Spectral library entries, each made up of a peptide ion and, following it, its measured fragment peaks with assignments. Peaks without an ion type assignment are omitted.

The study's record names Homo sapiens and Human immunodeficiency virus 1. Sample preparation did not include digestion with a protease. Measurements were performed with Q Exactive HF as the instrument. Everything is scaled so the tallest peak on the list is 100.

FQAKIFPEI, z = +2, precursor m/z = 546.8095
84.045: 8 [immonium E-H2O]
84.081: 27 [immonium K-NH3]
86.096: 80 [immonium L/I]
102.055: 6 [immonium E]
120.081: 100 [immonium F]
132.102: 29 [y1]
199.108: 6 [int. PE-CO]
200.139: 4 [int. AK]
227.103: 21 [int. PE]
243.134: 13 [y2-H2O]
259.108: 10 [b2-NH3]
276.134: 22 [b2]
340.187: 5 [y3-H2O]
347.171: 6 [b3]
358.197: 26 [y3]
460.292: 7 [int. AKIF]
505.266: 7 [y4]
570.340: 5 [b5-H2O]
571.323: 4 [b5-NH3]
588.350: 8 [b5]
735.419: 13 [b6]
817.481: 15 [y7]
961.514: 3 [b8]
Probability correct: 0.99

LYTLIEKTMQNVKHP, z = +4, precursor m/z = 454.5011
136.076: 100 [immonium Y]
187.144: 58 [int. TL-CO]
199.181: 7 [int. LI-CO]
215.139: 22 [int. TL]
227.175: 4 [int. LI]
235.119: 12 [y2-H2O]
237.123: 22 [int. YT-CO]
240.134: 10 [int. EK-H2O]
243.134: 4 [int. IE]
247.108: 10 [int. YT-H2O]
249.160: 46 [a2]
253.130: 15 [y2]
258.145: 3 [int. EK]
265.118: 13 [int. YT]
360.192: 11 [b3-H2O]
378.202: 4 [b3]
381.224: 4 [y3]
594.336: 5 [y5]
853.434: 7 [y7]
954.481: 15 [y8]
1082.575: 17 [y9]
1211.616: 27 [y10]
1307.679: 4 [y11-NH3]
1324.704: 67 [y11]
1437.787: 39 [y12]
1538.834: 26 [y13]
1683.886: 6 [y14-H2O]
1701.898: 4 [y14]
Probability correct: 0.99

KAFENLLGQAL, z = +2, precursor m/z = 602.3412
84.044: 13 [immonium E-H2O]
84.081: 46 [immonium K-NH3]
86.097: 100 [immonium L/I]
101.071: 12 [immonium Q]
102.055: 5 [immonium E]
120.081: 37 [immonium F]
132.102: 34 [y1]
171.113: 5 [int. LG]
186.087: 29 [int. GQ]
200.139: 5 [b2]
203.139: 44 [y2]
257.125: 12 [int. GQA]
299.172: 7 [int. LGQ]
313.187: 4 [y3-H2O]
331.198: 3 [y3]
347.207: 3 [b3]
370.208: 4 [y4-H2O]
371.193: 6 [y4-NH3]
476.250: 5 [b4]
573.266: 3 [b5-NH3]
590.292: 5 [b5]
675.381: 4 [a6]
686.349: 6 [b6-NH3]
703.377: 45 [b6]
788.466: 2 [a7]
799.434: 6 [b7-NH3]
816.460: 48 [b7]
873.483: 14 [b8]
984.514: 4 [b9-NH3]
1001.540: 24 [b9]
1072.577: 21 [b10]
Probability correct: 0.99

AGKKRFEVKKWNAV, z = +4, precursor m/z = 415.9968
118.086: 21 [y1]
120.081: 7 [b3-H2O++]
129.066: 3 [b2]
159.092: 9 [immonium W]
186.123: 12 [int. GK]
189.123: 4 [y2]
817.467: 19 [b7]
888.539: 11 [a8]
916.532: 10 [b8]
1172.723: 3 [b10]
1340.783: 8 [b11-H2O]
1358.803: 20 [b11]
1444.850: 14 [a12]
1455.817: 84 [b12-NH3]
1472.845: 36 [b12]
1515.887: 88 [y12-NH3]
1526.853: 100 [b13-NH3]
1543.879: 95 [b13]
1589.924: 22 [y13]
1660.959: 24 [precursor]
Probability correct: 0.99